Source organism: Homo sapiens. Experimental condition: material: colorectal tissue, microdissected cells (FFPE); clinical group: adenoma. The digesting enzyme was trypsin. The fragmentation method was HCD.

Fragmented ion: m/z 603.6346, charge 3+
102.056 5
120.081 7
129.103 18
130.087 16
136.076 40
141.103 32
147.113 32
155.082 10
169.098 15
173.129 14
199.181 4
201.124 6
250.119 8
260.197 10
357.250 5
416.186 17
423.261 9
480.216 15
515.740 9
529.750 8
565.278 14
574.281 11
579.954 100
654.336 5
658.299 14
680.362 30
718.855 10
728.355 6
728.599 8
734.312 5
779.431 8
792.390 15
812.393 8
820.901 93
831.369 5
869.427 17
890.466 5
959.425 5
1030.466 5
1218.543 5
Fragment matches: y1 +K (147.113); y2 +L (260.197); y3 +Y (423.261); y6 +GAE (680.362); y7 +V (779.431); y11 2+ (654.336); y12 2+ +E (718.855); y13 2+ +F (792.390); y14 2+ +G (820.901); y15 2+ +P (869.427); y15 3+ (579.954); b2 +AP (169.098); b9 (1030.466); y1-H2O (129.103); y1-NH3 (130.087); y8-NH3 (890.466); y14-NH3 2+ (812.393); a2 (141.103); internal-PG (155.082); immonium E (102.056); immonium F (120.081); immonium Y (136.076)
Peptide: APGFEREDQVGAEYLK
Estimated probability: 99%
Modified residues: none | Formula: C80H121N21O27 | Calculated mass: 1807.8741 Da | Bond coverage: 10 of 15 | Protein: RING finger protein unkempt homolog (UNK, Q9C0B0) | Organism: Homo sapiens | Measured neutral mass: 1807.882 Da | Order not fixed by the main ion series: R6-Q9, G11-E13